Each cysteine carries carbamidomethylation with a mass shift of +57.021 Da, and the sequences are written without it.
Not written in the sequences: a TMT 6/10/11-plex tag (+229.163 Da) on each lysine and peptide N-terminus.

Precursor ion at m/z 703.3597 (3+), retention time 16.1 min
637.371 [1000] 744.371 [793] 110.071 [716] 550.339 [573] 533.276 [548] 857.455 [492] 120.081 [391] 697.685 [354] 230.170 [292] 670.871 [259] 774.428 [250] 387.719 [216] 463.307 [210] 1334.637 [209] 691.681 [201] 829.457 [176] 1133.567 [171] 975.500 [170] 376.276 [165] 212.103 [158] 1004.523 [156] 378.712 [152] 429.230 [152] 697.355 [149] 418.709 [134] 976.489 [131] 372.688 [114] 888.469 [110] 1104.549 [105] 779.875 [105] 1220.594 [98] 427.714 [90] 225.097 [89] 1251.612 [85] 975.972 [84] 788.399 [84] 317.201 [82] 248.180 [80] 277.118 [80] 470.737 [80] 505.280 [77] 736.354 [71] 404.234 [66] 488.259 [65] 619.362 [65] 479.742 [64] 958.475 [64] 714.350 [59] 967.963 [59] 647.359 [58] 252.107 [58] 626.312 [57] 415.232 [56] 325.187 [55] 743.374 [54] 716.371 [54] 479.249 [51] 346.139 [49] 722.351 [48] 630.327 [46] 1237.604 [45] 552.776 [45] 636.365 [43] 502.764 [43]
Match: SSEPNIFESNHSSSK
Probability: 99%
Mods: only the fixed ones
Elemental formula: C84[13C]8H144N22[15N]2O32
Theoretical neutral mass: 2107.0588 Da
Matched intensity: 83%
Backbone bonds with an ion: 14 of 14
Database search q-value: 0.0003
Precursor neutral mass: 2107.057 Da
Fragment matches:
637.371	y4
744.371	b5
110.071	immonium H
550.339	y3
533.276	b3
857.455	b6
120.081	immonium F
697.685	parent-NH3^3
230.170	tag ion
774.428	y5
387.719	y5^2
463.307	y2
1334.637	b10
829.457	a6
1133.567	b8
975.500	y7
376.276	y1
212.103	internal-PN
1004.523	b7
378.712	y5-H2O^2
697.355	parent-H2O^3
888.469	y6
1104.549	y8
779.875	b12^2
1220.594	b9
225.097	internal-HS
1251.612	y9
788.399	y12^2
317.201	b1
277.118	internal-FE
505.280	a3
736.354	b11^2
404.234	b2
488.259	y7^2
619.362	y4-H2O
479.742	y7-NH3^2
958.475	y7-NH3
252.107	internal-NH
626.312	y9^2
325.187	internal-PNI
716.371	a5
479.249	y7-H2O^2
630.327	b4
552.776	y8^2

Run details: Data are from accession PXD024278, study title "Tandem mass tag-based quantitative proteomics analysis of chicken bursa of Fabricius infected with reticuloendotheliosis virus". Taxon: Gallus gallus. Experimental condition: strain: specific-pathogen-free chicken; material: bursa of Fabricius; fraction: 8. Proteins were subjected to digestion with trypsin. Fragmentation was carried out by HCD, with Q Exactive Plus as the instrument.